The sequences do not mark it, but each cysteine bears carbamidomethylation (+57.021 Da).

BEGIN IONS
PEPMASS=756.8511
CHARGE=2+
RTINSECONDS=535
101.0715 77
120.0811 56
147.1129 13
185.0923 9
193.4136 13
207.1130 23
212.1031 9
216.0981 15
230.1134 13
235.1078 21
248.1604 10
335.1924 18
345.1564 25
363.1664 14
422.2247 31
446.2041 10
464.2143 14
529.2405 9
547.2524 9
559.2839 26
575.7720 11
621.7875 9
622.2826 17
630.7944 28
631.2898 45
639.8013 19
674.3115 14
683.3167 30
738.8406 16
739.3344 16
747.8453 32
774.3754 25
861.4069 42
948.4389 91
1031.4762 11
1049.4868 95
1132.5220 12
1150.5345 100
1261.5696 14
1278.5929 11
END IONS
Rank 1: FSQTTSSSQHSSTK
Confidence: 0.99
Also possible: nothing close
Elemental formula: C61H97N19O26; Monoisotopic mass: 1511.6852 Da; Mass error: +1.6 ppm; Protein: Keratin, type II cytoskeletal 2 oral (KRT76, Q01546); Neutral mass: 1511.688 Da; Stretches of unproven order: S8-Q9
Interpreted peaks: {"101.07": "immonium Q", "120.08": "immonium F", "147.11": "y1", "207.11": "a2", "212.10": "internal QT-H2O", "216.10": "internal SQ", "230.11": "internal QT", "235.11": "b2", "248.16": "y2", "335.19": "y3", "345.16": "b3-H2O", "363.17": "b3", "422.22": "y4", "446.20": "b4-H2O", "464.21": "b4", "547.25": "b5-H2O", "559.28": "y5", "575.77": "y11++", "630.79": "y12-H2O++", "631.29": "y12-NH3++", "639.80": "y12++", "674.31": "y13-H2O++", "683.32": "y13++", "747.85": "p-H2O++", "774.38": "y7", "861.41": "y8", "948.44": "y9", "1031.48": "y10-H2O", "1049.49": "y10", "1132.52": "y11-H2O", "1150.53": "y11", "1261.57": "y12-NH3", "1278.59": "y12"}

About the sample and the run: This one is from Homo sapiens. The sample: material: saliva; clinical group: healthy; fraction: 2. Protein cleavage by trypsin. Method used for fragmentation: HCD.